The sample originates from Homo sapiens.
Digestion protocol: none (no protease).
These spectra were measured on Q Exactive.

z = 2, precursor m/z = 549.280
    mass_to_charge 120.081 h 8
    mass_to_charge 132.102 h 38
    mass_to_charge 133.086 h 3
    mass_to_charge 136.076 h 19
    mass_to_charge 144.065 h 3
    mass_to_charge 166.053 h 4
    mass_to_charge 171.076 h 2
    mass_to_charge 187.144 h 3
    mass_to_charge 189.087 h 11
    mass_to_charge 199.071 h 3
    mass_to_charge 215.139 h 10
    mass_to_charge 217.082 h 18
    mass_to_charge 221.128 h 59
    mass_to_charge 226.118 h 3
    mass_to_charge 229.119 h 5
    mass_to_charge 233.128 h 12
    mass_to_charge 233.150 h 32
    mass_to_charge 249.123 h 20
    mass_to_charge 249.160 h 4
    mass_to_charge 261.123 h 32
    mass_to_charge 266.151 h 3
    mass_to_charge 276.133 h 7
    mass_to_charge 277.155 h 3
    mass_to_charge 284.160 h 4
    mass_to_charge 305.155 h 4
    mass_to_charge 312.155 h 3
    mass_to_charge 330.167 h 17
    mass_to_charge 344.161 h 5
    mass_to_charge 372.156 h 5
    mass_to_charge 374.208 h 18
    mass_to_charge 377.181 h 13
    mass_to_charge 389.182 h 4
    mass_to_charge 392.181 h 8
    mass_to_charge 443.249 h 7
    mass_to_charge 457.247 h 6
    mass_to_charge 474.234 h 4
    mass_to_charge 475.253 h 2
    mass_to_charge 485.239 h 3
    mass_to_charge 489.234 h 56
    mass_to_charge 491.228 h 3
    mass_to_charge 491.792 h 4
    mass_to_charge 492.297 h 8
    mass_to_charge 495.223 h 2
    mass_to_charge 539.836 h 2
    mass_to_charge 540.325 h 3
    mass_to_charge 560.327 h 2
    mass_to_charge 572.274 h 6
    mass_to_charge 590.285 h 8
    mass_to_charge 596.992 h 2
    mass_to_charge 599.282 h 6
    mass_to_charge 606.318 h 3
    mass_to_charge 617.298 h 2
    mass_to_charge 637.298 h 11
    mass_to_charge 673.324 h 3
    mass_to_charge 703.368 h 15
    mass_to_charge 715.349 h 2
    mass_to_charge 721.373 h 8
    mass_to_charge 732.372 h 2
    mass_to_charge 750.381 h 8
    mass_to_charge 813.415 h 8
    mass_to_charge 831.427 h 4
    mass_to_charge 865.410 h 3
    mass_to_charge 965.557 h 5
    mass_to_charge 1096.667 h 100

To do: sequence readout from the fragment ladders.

Neutral mass 1096.545 Da (precursor m/z 549.280, 2+).

Reading the y ions from the C-terminus, with water plus a proton (19.018) as the start:
y1 132.102: +113.084 = L/I
y2 233.150: +101.048 = T
y(n) 721.373: +488.223 = a gap (residues unknown)
From the last y ion to the intact peptide (MH+): 376.18 = a gap (residues unknown)

b ions, from the N-terminus, starting at a proton (1.007):
b2 249.123: +248.116 = a gap consistent with F + T
b3 377.181: +128.058 = Q
b4 474.234: +97.053 = P
b5 637.298: +163.064 = Y
b6 750.381: +113.083 = L/I
b7 865.410: +115.029 = D
From the end of the b ladder to the whole peptide (MH+, less water): 214.13 = a gap consistent with L/I + T

So far the sequence reads [248.116]QPYLDTL, with masses in place of the unread parts. Any L could be I.

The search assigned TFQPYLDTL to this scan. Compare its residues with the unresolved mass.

- TF: calculated 248.116, observed 248.116
Total: 1096.544 Da calculated, 1096.545 Da from the precursor.

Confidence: firm, 99%
Peak assignments: 221.128 a_2, 489.234 PYLD internal, 132.102 y_1, 261.123 PY internal, 233.150 y_2, 249.123 b_2, 136.076 immonium Y, 217.082 DT internal, 374.208 PYL internal, 330.167 y_3-H2O, 703.368 y_6-H2O, 377.181 b_3, 233.128 PY-CO internal, 189.087 DT-CO internal, 637.298 b_5, 215.139 y_2-H2O, 590.285 PYLDT internal, 392.181 YLD internal, 120.081 immonium F, 750.381 b_6, 721.373 y_6, 443.249 y_4-H2O, 276.133 FQ internal, 229.119 LD internal, 831.427 y_7-H2O, 249.160 YL-CO internal, 389.182 QPY internal, 474.234 b_4, 277.155 YL internal, 199.071 DT-H2O internal, 226.118 QP internal, 606.318 y_5-H2O, 865.410 b_7, 732.372 b_6-H2O